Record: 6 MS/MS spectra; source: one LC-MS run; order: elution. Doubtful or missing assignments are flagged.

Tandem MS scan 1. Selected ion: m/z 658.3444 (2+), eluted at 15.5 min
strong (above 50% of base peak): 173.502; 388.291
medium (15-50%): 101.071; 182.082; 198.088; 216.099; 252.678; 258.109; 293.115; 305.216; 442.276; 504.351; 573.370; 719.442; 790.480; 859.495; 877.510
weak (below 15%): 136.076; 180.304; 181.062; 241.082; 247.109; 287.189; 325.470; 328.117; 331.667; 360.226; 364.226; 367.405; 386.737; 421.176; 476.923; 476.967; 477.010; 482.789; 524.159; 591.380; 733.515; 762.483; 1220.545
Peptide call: K[TMTpro]ASQASQEY, probability 90%
Calculated monoisotopic mass: 1314.6740 Da | Mass error: +0.2 ppm | Share of listed intensity explained: 46%
Ion assignments: 182.082 y1; 504.351 b2; 591.380 b3; 719.442 b4; 360.226 b4^2; 790.480 b5; 877.510 b6; 293.115 y2-H2O; 421.176 y3-H2O; 573.370 b3-H2O; 386.737 b5-H2O^2; 859.495 b6-H2O; 762.483 a5; 101.071 immonium Q; 136.076 immonium Y; 305.216 intact tag

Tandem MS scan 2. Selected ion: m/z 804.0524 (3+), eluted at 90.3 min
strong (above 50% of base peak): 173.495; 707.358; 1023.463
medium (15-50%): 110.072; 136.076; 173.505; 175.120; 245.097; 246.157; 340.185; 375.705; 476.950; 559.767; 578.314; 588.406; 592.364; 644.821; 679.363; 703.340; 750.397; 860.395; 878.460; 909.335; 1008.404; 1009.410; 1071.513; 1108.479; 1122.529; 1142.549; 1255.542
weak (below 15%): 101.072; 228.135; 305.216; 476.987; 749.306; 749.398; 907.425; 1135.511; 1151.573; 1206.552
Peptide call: [TMTpro]-STVC[Carbamidomethyl]IN[Deamidated]GNHVYMEQPEAR, probability 55%; [TMTpro]-STVC[Carbamidomethyl]INGN[Deamidated]HVYMEQPEAR, probability 10%
Ion assignments, assuming the first: 175.120 y1; 246.157 y2; 860.395 y7; 1023.463 y8; 1122.529 y9; 592.364 b3; 1151.573 b8; 644.821 b9^2; 101.072 immonium Q; 110.072 immonium H; 136.076 immonium Y; 305.216 intact tag

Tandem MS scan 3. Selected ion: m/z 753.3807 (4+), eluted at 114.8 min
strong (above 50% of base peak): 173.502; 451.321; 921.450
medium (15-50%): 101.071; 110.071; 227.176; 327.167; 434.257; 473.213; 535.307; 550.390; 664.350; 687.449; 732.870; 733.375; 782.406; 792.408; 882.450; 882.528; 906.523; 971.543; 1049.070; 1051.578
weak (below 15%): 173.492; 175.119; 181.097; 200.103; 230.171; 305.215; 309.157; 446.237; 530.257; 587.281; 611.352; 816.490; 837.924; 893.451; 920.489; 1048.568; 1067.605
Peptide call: [TMTpro]-ETEQEPTQAQVEDADAFEHVK[TMTpro] via the M+1 peak, probability 98%
Calculated monoisotopic mass: 3008.4860 Da | Share of listed intensity explained: 58%
Ion assignments: 451.321 y1; 550.390 y2; 687.449 y3; 816.490 y4; 732.870 y10^2; 782.406 y11^2; 434.257 b1; 535.307 b2; 664.350 b3; 792.408 b4; 921.450 b5; 837.924 y12-NH3^2; 893.451 a5; 200.103 QA internal; 309.157 PTQ-H2O internal; 327.167 PTQ internal; 101.071 immonium Q; 110.071 immonium H; 305.215 intact tag; 733.375 y10^2 iso1

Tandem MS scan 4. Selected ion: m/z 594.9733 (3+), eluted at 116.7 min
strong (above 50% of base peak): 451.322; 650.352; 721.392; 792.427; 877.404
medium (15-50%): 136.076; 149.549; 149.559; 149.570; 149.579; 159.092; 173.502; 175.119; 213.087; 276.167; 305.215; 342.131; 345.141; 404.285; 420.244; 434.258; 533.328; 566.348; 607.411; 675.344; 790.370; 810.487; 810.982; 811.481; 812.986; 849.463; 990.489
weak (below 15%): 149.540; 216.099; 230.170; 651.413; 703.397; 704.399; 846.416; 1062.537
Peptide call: [TMTpro]-VMDAALSDGNVETR via the M+1 peak, probability 99%
Calculated monoisotopic mass: 1780.8950 Da | Share of listed intensity explained: 41%
Ion assignments: 175.119 y1; 276.167 y2; 675.344 y6; 790.370 y7; 877.404 y8; 990.489 y9; 404.285 b1; 650.352 b3; 721.392 b4; 792.427 b5; 305.215 intact tag

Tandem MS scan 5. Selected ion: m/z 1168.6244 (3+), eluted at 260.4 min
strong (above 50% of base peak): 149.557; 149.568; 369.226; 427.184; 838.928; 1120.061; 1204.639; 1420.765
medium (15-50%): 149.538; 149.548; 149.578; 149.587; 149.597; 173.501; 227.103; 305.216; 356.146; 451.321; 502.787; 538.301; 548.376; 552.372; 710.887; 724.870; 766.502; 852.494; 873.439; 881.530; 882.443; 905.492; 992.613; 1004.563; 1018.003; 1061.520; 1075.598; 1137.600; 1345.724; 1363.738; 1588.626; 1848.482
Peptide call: [TMTpro]-ELTQEVAEPEEAIVQIPQAGGEN[Deamidated]TITK[TMTpro], probability 90%
Calculated monoisotopic mass: 3502.8540 Da | Mass error: -0.7 ppm | Share of listed intensity explained: 36%
Ion assignments: 451.321 y1; 552.372 y2; 766.502 y4; 881.530 y5; 1420.765 y11; 710.887 y11^2; 905.492 b5; 1004.563 b6; 1075.598 b7; 1204.639 b8; 356.146 EPE internal; 427.184 AEPE internal; 305.216 intact tag

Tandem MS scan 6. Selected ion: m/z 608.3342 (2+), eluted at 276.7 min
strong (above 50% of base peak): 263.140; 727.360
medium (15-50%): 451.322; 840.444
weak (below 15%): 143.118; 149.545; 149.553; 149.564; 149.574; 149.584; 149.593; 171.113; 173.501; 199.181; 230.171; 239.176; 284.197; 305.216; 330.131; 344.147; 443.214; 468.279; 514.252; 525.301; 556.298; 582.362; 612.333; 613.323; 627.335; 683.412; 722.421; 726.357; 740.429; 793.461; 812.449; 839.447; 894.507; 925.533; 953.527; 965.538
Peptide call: [TMTpro]-YGSDIIPF, probability 98%
Calculated monoisotopic mass: 1214.6508 Da | Mass error: +2.5 ppm | Share of listed intensity explained: 68%
Ion assignments: 263.140 y2; 468.279 b1; 525.301 b2; 612.333 b3; 727.360 b4; 840.444 b5; 953.527 b6; 812.449 a5; 925.533 a6; 305.216 intact tag

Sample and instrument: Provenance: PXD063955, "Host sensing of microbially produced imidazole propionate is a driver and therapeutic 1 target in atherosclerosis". Sample species: Mus musculus. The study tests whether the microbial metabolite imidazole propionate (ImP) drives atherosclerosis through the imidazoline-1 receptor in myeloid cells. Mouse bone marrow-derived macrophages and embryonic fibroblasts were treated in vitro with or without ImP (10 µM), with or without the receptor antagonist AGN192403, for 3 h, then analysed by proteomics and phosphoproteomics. The proteins underwent trypsin digestion. Which instrument and fragmentation? Orbitrap Fusion and HCD.